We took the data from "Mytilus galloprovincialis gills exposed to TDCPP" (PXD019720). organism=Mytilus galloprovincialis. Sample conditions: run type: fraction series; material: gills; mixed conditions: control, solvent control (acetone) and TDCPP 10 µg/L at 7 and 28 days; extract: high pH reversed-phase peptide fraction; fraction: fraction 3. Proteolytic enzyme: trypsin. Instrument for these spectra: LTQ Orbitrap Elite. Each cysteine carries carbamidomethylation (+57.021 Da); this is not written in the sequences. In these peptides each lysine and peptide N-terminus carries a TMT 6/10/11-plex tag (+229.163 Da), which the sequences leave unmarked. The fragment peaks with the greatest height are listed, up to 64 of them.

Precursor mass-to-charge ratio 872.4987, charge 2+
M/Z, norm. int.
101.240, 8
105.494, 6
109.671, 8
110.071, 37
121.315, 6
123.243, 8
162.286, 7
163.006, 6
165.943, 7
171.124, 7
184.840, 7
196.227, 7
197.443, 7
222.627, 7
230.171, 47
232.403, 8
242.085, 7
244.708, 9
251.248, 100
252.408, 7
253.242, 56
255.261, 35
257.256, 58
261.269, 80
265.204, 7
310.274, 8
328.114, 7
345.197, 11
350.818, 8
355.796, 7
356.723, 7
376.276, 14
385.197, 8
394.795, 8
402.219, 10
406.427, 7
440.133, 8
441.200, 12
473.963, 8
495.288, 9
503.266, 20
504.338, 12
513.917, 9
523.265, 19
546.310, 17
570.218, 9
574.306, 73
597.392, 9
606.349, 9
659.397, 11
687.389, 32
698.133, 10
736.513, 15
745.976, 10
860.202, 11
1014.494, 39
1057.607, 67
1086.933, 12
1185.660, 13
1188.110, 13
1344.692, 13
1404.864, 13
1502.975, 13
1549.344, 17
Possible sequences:
1) DGTAIPDDLLQK [99%]
Modified residues: only the fixed ones
Chemical formula: C71[13C]8H132N16[15N]2O25
Calculated monoisotopic mass: 1742.9820 Da
Intensity explained: 33%
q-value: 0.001
Taxon: Mytilus galloprovincialis
Observed mass: 1742.983 Da
Residues the ladder does not order: P6-D8
Peak assignments: b4+ = 574.306 | y7+ = 1057.607 | cleaved tag = 230.171 | b8+ = 1014.494 | b5+ = 687.389 | b3+ = 503.266 | a4+ = 546.310 | y1+ = 376.276 | internal-IPDD = 441.200 | y2+ = 504.338 | a5+ = 659.397 | b1+ = 345.197 | b2+ = 402.219 | internal-PDD = 328.114